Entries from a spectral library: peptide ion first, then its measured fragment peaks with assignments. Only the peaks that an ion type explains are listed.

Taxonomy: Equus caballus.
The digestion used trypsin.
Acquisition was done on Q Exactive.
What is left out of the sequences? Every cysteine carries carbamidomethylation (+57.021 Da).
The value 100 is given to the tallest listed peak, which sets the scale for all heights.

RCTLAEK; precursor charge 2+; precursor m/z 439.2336
102.06 41 Imm-E
129.10 100 y(1)-H2O
130.09 90 y(1)-NH3
147.11 67 y(1)
173.09 4 int(AE-CO)
201.09 5 int(AE)
258.15 34 y(2)-H2O
276.16 8 y(2)
300.11 5 b(2)-NH3
317.14 5 b(2)
347.19 6 y(3)
390.19 6 a(3)
401.16 5 b(3)-NH3
418.19 37 b(3)
430.72 5 p-NH3^2
503.28 22 a(4)
513.26 4 b(4)-H2O
514.25 5 b(4)-NH3
531.27 42 b(4)
574.31 46 a(5)
585.28 8 b(5)-NH3
602.31 57 b(5)
703.36 53 a(6)
731.35 34 b(6)
Estimated probability: 99%

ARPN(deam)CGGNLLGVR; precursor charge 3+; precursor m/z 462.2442
133.04 8 Imm-C(cam)
158.09 18 y(1)-NH3
175.12 54 y(1)
211.12 60 b(2)-NH3
228.15 34 b(2)
274.19 9 y(2)
314.18 10 y(3)-NH3
331.21 100 y(3)
427.27 10 y(4)-NH3
440.23 42 b(4)
444.29 84 y(4)
557.38 23 y(5)
600.26 9 b(5)
601.21 12 int(PN(deam)CGGN)
714.30 10 b(7)
800.35 9 a(8)
828.34 42 b(8)
Estimated probability: 98%

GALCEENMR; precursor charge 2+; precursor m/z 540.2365
101.07 26 a(2)
102.06 10 Imm-E
112.09 7 Imm-R-NH3
129.07 16 b(2)
133.04 36 Imm-C(cam)
158.09 12 y(1)-NH3
175.12 33 y(1)
242.15 16 b(3)
246.13 7 int(LC-CO)
262.09 11 int(CE-CO)
274.12 10 int(LC)
290.08 10 int(CE)
306.16 13 y(2)
419.66 11 y(6)^2
420.20 23 y(3)
549.25 40 y(4)
678.29 64 y(5)
838.32 100 y(6)
951.40 17 y(7)
Estimated probability: 99%

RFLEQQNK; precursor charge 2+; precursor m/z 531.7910
101.07 23 Imm-Q
112.09 12 Imm-R-NH3
129.10 100 y(1)-H2O
130.09 30 y(1)-NH3
147.11 25 y(1)
244.13 12 y(2)-NH3
261.16 13 y(2)
287.15 7 b(2)-NH3
304.18 8 b(2)
417.26 19 b(3)
518.31 9 a(4)
523.28 10 p-NH3^2
546.30 36 b(4)
646.37 10 a(5)
674.36 27 b(5)
774.43 15 a(6)
802.42 20 b(6)
888.46 7 y(7)-H2O
916.46 7 b(7)
Estimated probability: 99%

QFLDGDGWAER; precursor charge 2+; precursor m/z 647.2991
101.07 18 a(1)
102.06 11 Imm-E
120.08 100 Imm-F
158.09 10 y(1)-NH3
159.09 15 Imm-W
175.12 61 y(1)
248.14 46 a(2)
258.12 41 b(2)-H2O
276.13 17 b(2)
372.19 11 b(3)-NH3
375.20 20 y(3)
618.30 77 y(5)
638.29 18 p-H2O^2
790.35 74 y(7)
905.38 59 y(8)
1018.46 43 y(9)
Estimated probability: 99%